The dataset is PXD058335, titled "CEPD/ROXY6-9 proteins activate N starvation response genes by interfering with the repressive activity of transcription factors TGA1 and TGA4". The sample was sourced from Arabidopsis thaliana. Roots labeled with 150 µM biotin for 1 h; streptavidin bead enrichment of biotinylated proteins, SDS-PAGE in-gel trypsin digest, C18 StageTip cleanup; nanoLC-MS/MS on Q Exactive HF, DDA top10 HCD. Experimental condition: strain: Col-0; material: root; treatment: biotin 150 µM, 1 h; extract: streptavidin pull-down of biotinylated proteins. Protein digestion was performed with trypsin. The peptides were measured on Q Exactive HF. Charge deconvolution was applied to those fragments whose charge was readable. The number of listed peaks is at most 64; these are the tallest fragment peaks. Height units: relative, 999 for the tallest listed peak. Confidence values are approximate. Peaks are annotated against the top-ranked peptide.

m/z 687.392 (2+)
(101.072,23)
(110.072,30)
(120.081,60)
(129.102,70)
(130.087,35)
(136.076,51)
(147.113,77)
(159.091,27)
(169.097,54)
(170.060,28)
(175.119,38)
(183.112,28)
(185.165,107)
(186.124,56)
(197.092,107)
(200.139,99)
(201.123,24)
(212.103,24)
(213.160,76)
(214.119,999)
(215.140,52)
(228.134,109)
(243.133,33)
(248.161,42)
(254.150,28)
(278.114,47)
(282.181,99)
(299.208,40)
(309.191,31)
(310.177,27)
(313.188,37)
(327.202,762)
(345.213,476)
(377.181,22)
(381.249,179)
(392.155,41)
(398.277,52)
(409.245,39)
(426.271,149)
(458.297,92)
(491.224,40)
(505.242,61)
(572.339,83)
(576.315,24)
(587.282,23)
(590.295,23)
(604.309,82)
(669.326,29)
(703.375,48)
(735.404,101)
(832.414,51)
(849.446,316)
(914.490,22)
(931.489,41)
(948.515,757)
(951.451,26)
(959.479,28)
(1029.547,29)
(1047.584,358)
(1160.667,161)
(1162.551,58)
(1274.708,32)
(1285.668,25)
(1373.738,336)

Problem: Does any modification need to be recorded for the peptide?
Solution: No.

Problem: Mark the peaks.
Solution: y1-H2O = 129.102; y1-NH3 = 130.087; Y immonium = 136.076; y1 = 147.113; internal LV-CO = 185.165; a2 = 186.124; b2-NH3 = 197.092; internal NL-CO = 200.139; internal LV = 213.160; b2 = 214.119; internal NL = 228.134; y2 = 248.161; internal NY = 278.114; a3 = 299.208; b3-H2O = 309.191; b3-NH3 = 310.177; internal VVN = 313.188; b3 = 327.202; y3 = 345.213; internal VNY = 377.181; internal NYN = 392.155; a4 = 398.277; b4-NH3 = 409.245; b4 = 426.271; y4 = 458.297; internal VNYN = 491.224; internal NYNL = 505.242; y5 = 572.339; y6 = 735.404; y7-NH3 = 832.414; y7 = 849.446; y8-NH3 = 931.489; y8 = 948.515; y9 = 1047.584; y10 = 1160.667; y11 = 1274.708

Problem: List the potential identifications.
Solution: VNLVVNYNLPTK
How sure: 99%

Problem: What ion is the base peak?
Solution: The ion observed at m/z 214.119 is b2. It represents the first 2 residues (VN), charge 1+.

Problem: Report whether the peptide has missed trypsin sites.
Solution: No, none.

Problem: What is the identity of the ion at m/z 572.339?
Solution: m/z: 572.339 | Ion: y5 | Description: the last 5 residues (NLPTK), charge 1+